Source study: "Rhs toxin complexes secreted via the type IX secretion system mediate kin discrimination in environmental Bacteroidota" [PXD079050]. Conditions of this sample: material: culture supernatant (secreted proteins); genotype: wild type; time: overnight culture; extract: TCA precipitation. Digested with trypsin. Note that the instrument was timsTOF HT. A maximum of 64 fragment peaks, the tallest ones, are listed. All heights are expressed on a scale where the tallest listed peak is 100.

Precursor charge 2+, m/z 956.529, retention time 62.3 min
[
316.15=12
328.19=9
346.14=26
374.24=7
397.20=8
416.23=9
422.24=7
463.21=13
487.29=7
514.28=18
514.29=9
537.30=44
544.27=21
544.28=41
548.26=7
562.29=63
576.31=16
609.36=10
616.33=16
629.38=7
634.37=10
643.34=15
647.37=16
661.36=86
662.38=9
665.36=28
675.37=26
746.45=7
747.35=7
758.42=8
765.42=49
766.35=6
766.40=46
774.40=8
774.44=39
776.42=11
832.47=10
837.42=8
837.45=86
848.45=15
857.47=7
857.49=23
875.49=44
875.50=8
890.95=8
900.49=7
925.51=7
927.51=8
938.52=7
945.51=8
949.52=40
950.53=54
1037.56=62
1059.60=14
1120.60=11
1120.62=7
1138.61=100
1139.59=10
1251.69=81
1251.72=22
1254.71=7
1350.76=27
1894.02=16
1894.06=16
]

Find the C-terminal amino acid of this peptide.
K, lysine.

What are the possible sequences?
1. VVFSEVLTSLATQYNLK, 99%

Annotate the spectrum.
374.24 y3, 537.30 y4, 665.36 y5, 766.40 y6, 837.45 y7, 950.53 y8, 1037.56 y9, 1138.61 y10, 1251.69 y11, 1350.76 y12, 857.47 y15 2+, 562.29 b5, 661.36 b6, 774.44 b7, 875.49 b8, 1120.60 y10-H2O, 848.45 y15-H2O 2+, 544.27 b5-H2O, 643.34 b6-H2O, 857.49 b8-H2O, 746.45 a7, 316.15 SEV internal

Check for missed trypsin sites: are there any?
Zero.

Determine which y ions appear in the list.
y3, y4, y5, y6, y7, y8, y9, y10, y11, y12 and y15.

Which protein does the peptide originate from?
DegT/DnrJ/EryC1/StrS family aminotransferase (D1632_03530, A0A3M7LEC1), residues 140 to 156.

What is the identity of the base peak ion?
Ion y10 is the peak at m/z 1138.61: the last 10 residues (TSLATQYNLK), charge 1+.